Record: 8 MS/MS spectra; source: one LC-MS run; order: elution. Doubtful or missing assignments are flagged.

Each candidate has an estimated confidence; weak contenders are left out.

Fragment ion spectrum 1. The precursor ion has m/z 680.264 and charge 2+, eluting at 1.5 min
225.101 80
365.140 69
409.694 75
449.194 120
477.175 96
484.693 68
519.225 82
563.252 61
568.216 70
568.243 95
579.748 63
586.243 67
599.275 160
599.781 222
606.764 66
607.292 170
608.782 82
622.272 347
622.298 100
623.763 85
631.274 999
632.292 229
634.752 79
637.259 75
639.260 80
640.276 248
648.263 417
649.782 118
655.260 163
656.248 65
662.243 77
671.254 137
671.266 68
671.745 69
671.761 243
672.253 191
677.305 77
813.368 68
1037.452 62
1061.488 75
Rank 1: HSHSHS(ph)PM(ox)STR
Conf.: fairly confident
Mods: phosphorylation on S6 and oxidation on M8
Source protein: Transformer-2 protein homolog beta (TRA2B, P62995)
Precursor neutral mass: 1358.513 Da
Peak assignments:
225.101 80 b_2
365.140 69 unknown
409.694 75 unknown
449.194 120 b_4
477.175 96 unknown
484.693 68 unknown
519.225 82 y_9-H3PO4^2
563.252 61 unknown
568.216 70 y_9^2
568.243 95 b_5-H2O
579.748 63 unknown
586.243 67 b_5
599.275 160 unknown
599.781 222 unknown
606.764 66 unknown
607.292 170 y_5
608.782 82 unknown
622.272 347 unknown
622.298 100 unknown
623.763 85 unknown
631.274 999 precursor-H3PO4^2
632.292 229 unknown
634.752 79 unknown
637.259 75 unknown
639.260 80 unknown
640.276 248 unknown
648.263 417 unknown
649.782 118 unknown
655.260 163 b_6-H3PO4
656.248 65 unknown
662.243 77 unknown
671.254 137 unknown
671.266 68 precursor-H2O^2
671.745 69 unknown
671.761 243 precursor-NH3^2
672.253 191 unknown
677.305 77 unknown
813.368 68 y_7-H3PO4
1037.452 62 y_9-H3PO4
1061.488 75 unknown

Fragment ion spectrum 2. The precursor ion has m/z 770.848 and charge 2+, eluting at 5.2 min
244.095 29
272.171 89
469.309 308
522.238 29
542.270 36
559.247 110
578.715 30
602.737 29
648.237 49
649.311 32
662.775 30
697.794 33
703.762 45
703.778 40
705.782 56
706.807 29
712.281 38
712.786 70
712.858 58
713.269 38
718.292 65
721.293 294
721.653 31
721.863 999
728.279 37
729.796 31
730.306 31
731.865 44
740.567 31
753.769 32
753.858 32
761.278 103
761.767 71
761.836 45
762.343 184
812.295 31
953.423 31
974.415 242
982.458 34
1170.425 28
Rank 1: RASEDTTSGS(ph)PPKK
Conf.: tentative
Other candidates: RASEDTTS(ph)GSPPKK (doubtful); RASEDT(ph)TSGSPPKK (doubtful)
Precursor neutral mass: 1539.681 Da
Peak assignments (first sequence):
244.095 29 unknown
272.171 89 unknown
469.309 308 y_4
522.238 29 unknown
542.270 36 unknown
559.247 110 b_5
578.715 30 unknown
602.737 29 unknown
648.237 49 unknown
649.311 32 unknown
662.775 30 unknown
697.794 33 b_13^2
703.762 45 unknown
703.778 40 unknown
705.782 56 unknown
706.807 29 unknown
712.281 38 unknown
712.786 70 unknown
712.858 58 unknown
713.269 38 unknown
718.292 65 unknown
721.293 294 unknown
721.653 31 unknown
721.863 999 precursor-H3PO4^2
728.279 37 unknown
729.796 31 unknown
730.306 31 unknown
731.865 44 unknown
740.567 31 unknown
753.769 32 unknown
753.858 32 unknown
761.278 103 unknown
761.767 71 unknown
761.836 45 precursor-H2O^2
762.343 184 precursor-NH3^2
812.295 31 unknown
953.423 31 unknown
974.415 242 b_10-H3PO4
982.458 34 y_9
1170.425 28 unknown

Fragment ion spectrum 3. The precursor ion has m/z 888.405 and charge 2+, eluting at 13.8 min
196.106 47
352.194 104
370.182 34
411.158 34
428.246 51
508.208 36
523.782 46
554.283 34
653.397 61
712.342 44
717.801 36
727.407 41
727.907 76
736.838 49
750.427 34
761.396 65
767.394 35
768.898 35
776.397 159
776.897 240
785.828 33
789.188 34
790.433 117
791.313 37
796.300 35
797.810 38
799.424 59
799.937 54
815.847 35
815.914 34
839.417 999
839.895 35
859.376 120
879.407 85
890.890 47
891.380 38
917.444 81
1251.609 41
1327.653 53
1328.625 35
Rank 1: GS(ph)PKPSPQPS(ph)PKPSPK
Conf.: fairly confident
Mods: phosphorylation on S2 and phosphorylation on S10
Source protein: Leiomodin-1 (LMOD1, P29536)
Precursor neutral mass: 1774.795 Da
Peak assignments:
196.106 47 unknown
352.194 104 b_4-H3PO4
370.182 34 unknown
411.158 34 unknown
428.246 51 y_4
508.208 36 unknown
523.782 46 unknown
554.283 34 unknown
653.397 61 y_6
712.342 44 unknown
717.801 36 unknown
727.407 41 y_14-H3PO4^2
727.907 76 unknown
736.838 49 unknown
750.427 34 unknown
761.396 65 b_8-H3PO4
767.394 35 y_14-H2O^2
768.898 35 unknown
776.397 159 y_14^2
776.897 240 y_14^2 13C
785.828 33 unknown
789.188 34 unknown
790.433 117 unknown
791.313 37 unknown
796.300 35 unknown
797.810 38 unknown
799.424 59 unknown
799.937 54 unknown
815.847 35 unknown
815.914 34 unknown
839.417 999 precursor-H3PO4^2
839.895 35 unknown
859.376 120 b_8
879.407 85 precursor-H2O^2
890.890 47 unknown
891.380 38 unknown
917.444 81 y_8
1251.609 41 unknown
1327.653 53 unknown
1328.625 35 unknown

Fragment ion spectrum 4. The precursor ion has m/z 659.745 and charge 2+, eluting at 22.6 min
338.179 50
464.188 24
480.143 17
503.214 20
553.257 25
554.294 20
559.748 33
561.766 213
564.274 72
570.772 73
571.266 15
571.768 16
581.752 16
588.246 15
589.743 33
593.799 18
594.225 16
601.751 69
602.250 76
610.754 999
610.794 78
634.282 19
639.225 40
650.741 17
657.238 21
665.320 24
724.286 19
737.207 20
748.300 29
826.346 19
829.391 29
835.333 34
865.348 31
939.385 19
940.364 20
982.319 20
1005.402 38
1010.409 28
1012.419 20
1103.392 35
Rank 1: S(ph)RS(ph)YTPEYR
Conf.: tentative
Other candidates: S(ph)RSY(ph)TPEYR (doubtful); SRS(ph)Y(ph)TPEYR (doubtful)
Precursor neutral mass: 1317.475 Da
Peak assignments (first sequence):
338.179 50 y_2
464.188 24 unknown
480.143 17 unknown
503.214 20 unknown
553.257 25 unknown
554.294 20 unknown
559.748 33 unknown
561.766 213 unknown
564.274 72 y_4
570.772 73 unknown
571.266 15 unknown
571.768 16 unknown
581.752 16 unknown
588.246 15 unknown
589.743 33 unknown
593.799 18 unknown
594.225 16 unknown
601.751 69 unknown
602.250 76 unknown
610.754 999 precursor-H3PO4^2
610.794 78 unknown
634.282 19 unknown
639.225 40 unknown
650.741 17 precursor-H2O^2
657.238 21 b_5-H3PO4
665.320 24 y_5
724.286 19 unknown
737.207 20 b_5-H2O
748.300 29 unknown
826.346 19 unknown
829.391 29 unknown
835.333 34 unknown
865.348 31 unknown
939.385 19 unknown
940.364 20 unknown
982.319 20 unknown
1005.402 38 unknown
1010.409 28 unknown
1012.419 20 unknown
1103.392 35 unknown

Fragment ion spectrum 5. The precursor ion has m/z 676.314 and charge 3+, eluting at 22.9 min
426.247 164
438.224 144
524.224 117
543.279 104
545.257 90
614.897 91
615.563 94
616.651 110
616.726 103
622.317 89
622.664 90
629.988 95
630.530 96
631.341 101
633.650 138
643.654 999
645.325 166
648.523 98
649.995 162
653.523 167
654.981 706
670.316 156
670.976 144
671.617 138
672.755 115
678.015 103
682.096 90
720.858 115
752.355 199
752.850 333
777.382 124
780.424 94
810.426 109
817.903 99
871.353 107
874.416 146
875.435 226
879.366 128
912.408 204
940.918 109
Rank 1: SRLS(ph)PAGEM(ox)KPM(ox)PLSEGK
Conf.: tentative
Other candidates: S(ph)RLSPAGEM(ox)KPM(ox)PLSEGK (doubtful)
Precursor neutral mass: 2025.920 Da
Peak assignments (first sequence):
426.247 164 b_4-H3PO4
438.224 144 unknown
524.224 117 b_4
543.279 104 unknown
545.257 90 unknown
614.897 91 unknown
615.563 94 unknown
616.651 110 unknown
616.726 103 unknown
622.317 89 unknown
622.664 90 unknown
629.988 95 unknown
630.530 96 unknown
631.341 101 unknown
633.650 138 unknown
643.654 999 precursor-H3PO4^3
645.325 166 unknown
648.523 98 unknown
649.995 162 unknown
653.523 167 unknown
654.981 706 precursor-CH4SO^3
670.316 156 precursor-H2O^3
670.976 144 unknown
671.617 138 unknown
672.755 115 unknown
678.015 103 unknown
682.096 90 unknown
720.858 115 unknown
752.355 199 unknown
752.850 333 unknown
777.382 124 y_7
780.424 94 unknown
810.426 109 unknown
817.903 99 unknown
871.353 107 unknown
874.416 146 unknown
875.435 226 unknown
879.366 128 unknown
912.408 204 b_16^2
940.918 109 b_17^2

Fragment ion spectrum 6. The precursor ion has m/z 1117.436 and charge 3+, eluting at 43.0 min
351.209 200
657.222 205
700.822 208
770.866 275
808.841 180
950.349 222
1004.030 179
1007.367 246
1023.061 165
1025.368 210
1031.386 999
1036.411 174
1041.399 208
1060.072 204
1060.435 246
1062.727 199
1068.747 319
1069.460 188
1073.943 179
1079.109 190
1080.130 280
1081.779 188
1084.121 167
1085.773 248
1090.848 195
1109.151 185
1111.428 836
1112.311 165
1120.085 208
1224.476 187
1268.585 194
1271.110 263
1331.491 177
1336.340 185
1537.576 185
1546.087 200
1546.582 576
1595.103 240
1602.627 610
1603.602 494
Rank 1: DDGDEEGLLTHS(ph)EEELEHSQDTDADDGALQ
Conf.: doubtful
Other candidates: DDGDEEGLLTHSEEELEHS(ph)QDTDADDGALQ (doubtful); DDGDEEGLLT(ph)HSEEELEHSQDTDADDGALQ (doubtful); DDGDEEGLLTHSEEELEHSQDT(ph)DADDGALQ (doubtful)
Precursor neutral mass: 3349.286 Da
Peak assignments (first sequence):
351.209 200 unknown
657.222 205 unknown
700.822 208 unknown
770.866 275 unknown
808.841 180 unknown
950.349 222 unknown
1004.030 179 unknown
1007.367 246 unknown
1023.061 165 unknown
1025.368 210 unknown
1031.386 999 unknown
1036.411 174 unknown
1041.399 208 unknown
1060.072 204 unknown
1060.435 246 unknown
1062.727 199 unknown
1068.747 319 unknown
1069.460 188 unknown
1073.943 179 unknown
1079.109 190 unknown
1080.130 280 unknown
1081.779 188 unknown
1084.121 167 unknown
1085.773 248 unknown
1090.848 195 unknown
1109.151 185 unknown
1111.428 836 precursor-H2O^3
1112.311 165 unknown
1120.085 208 unknown
1224.476 187 unknown
1268.585 194 unknown
1271.110 263 unknown
1331.491 177 b_23^2
1336.340 185 unknown
1537.576 185 b_28-NH3^2
1546.087 200 b_28^2
1546.582 576 b_28^2 13C
1595.103 240 unknown
1602.627 610 b_29^2
1603.602 494 unknown

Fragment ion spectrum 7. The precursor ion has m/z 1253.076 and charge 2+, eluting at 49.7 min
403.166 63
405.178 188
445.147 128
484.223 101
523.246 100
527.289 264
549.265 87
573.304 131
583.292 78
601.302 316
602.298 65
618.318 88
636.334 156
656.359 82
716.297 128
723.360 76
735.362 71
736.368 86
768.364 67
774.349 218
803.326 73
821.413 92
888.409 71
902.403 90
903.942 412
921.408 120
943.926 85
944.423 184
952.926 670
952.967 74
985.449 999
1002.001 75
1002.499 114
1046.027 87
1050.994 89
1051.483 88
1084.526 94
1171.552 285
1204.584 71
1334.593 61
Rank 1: SMVSPVPS(ph)PTGTISVPNSC(cam)PASPR
Conf.: tentative
Other candidates: SMVSPVPSPTGT(ph)ISVPNSC(cam)PASPR (doubtful); SMVSPVPSPT(ph)GTISVPNSC(cam)PASPR (doubtful)
Source protein: Forkhead box protein K1 (FOXK1, P85037)
Precursor neutral mass: 2504.137 Da
Peak assignments (first sequence):
403.166 63 unknown
405.178 188 b_4
445.147 128 unknown
484.223 101 b_5-H2O
523.246 100 unknown
527.289 264 y_5
549.265 87 unknown
573.304 131 a_6
583.292 78 b_6-H2O
601.302 316 b_6
602.298 65 unknown
618.318 88 unknown
636.334 156 unknown
656.359 82 unknown
716.297 128 unknown
723.360 76 unknown
735.362 71 unknown
736.368 86 unknown
768.364 67 unknown
774.349 218 y_7
803.326 73 unknown
821.413 92 unknown
888.409 71 y_8
902.403 90 unknown
903.942 412 y_18-H3PO4^2
921.408 120 unknown
943.926 85 y_18-H2O^2
944.423 184 y_18-NH3^2
952.926 670 y_18^2
952.967 74 unknown
985.449 999 y_9
1002.001 75 y_20-H3PO4^2
1002.499 114 y_20-H3PO4^2 13C
1046.027 87 unknown
1050.994 89 y_20^2
1051.483 88 unknown
1084.526 94 y_10
1171.552 285 y_11
1204.584 71 unknown
1334.593 61 b_13

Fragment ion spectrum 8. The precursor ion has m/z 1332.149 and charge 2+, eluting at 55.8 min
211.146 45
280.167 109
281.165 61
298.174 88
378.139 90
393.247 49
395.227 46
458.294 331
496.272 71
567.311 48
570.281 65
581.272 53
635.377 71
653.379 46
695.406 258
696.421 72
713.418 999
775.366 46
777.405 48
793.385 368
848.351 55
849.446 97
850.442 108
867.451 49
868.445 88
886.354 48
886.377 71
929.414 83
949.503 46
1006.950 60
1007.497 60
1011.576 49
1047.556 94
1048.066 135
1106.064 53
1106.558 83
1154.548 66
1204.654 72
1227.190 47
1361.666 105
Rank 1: IEIPVTPTGQS(ph)VPSSPSIPGT(ph)PTLK
Conf.: tentative
Other candidates: IEIPVTPT(ph)GQSVPSSPSIPGT(ph)PTLK (doubtful); IEIPVTPTGQSVPSS(ph)PSIPGT(ph)PTLK (doubtful); IEIPVT(ph)PTGQSVPSSPSIPGT(ph)PTLK (doubtful)
Precursor neutral mass: 2662.283 Da
Peak assignments (first sequence):
211.146 45 unknown
280.167 109 unknown
281.165 61 unknown
298.174 88 internal PVT
378.139 90 unknown
393.247 49 unknown
395.227 46 internal PVTP
458.294 331 y_4
496.272 71 internal PVTPT
567.311 48 unknown
570.281 65 unknown
581.272 53 unknown
635.377 71 b_6-H2O
653.379 46 b_6
695.406 258 y_7-H3PO4
696.421 72 unknown
713.418 999 unknown
775.366 46 y_7-H2O
777.405 48 unknown
793.385 368 y_7
848.351 55 unknown
849.446 97 unknown
850.442 108 unknown
867.451 49 unknown
868.445 88 unknown
886.354 48 unknown
886.377 71 unknown
929.414 83 unknown
949.503 46 unknown
1006.950 60 unknown
1007.497 60 y_20-H3PO4^2
1011.576 49 unknown
1047.556 94 unknown
1048.066 135 unknown
1106.064 53 unknown
1106.558 83 unknown
1154.548 66 y_22^2
1204.654 72 b_12-H3PO4
1227.190 47 unknown
1361.666 105 y_13

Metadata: The sample under study is from Homo sapiens. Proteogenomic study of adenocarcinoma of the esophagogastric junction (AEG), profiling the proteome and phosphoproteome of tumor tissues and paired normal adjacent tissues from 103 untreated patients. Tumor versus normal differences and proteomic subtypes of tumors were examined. The protease used was trypsin. Instrument: autoflex.